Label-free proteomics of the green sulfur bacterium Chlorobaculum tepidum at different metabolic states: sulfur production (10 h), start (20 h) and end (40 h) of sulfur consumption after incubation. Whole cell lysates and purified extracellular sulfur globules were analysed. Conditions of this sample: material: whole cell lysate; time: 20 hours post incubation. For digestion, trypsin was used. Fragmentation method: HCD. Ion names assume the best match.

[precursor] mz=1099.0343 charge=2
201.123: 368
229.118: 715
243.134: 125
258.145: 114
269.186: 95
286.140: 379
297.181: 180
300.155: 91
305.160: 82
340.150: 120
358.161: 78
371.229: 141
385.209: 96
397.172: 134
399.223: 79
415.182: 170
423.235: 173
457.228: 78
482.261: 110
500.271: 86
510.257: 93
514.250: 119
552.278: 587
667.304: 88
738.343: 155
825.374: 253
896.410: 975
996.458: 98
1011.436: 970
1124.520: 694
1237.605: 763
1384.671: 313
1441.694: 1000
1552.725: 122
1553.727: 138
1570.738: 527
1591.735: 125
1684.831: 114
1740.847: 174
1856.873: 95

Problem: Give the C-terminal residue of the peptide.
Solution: Arginine, R.

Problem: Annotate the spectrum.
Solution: {"y(3)": 423.235, "y(4)": 552.278, "y(5)": 667.304, "y(6)": 738.343, "y(7)": 825.374, "y(8)": 896.410, "y(9)": 1011.436, "y(10)": 1124.520, "y(11)": 1237.605, "y(12)": 1384.671, "y(13)": 1441.694, "y(14)": 1570.738, "y(16)": 1740.847, "b(2)": 229.118, "b(4)": 457.228, "b(5)": 514.250, "y(2)-NH3": 305.160, "y(14)-H2O": 1552.725, "a(2)": 201.123, "int(EL)": 243.134, "int(LDG)": 286.140, "int(GLE)": 300.155, "int(ELD-H2O)": 340.150, "int(ELD)": 358.161, "int(LDGL)": 399.223, "int(ELDG)": 415.182, "y(14)-H2O M+1": 1553.727}

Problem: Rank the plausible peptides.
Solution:
1. VELDGLEGFLIDASADETFR	99%

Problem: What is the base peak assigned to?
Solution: m/z 1441.694 = y(13); the last 13 residues (GFLIDASADETFR), charge 1+.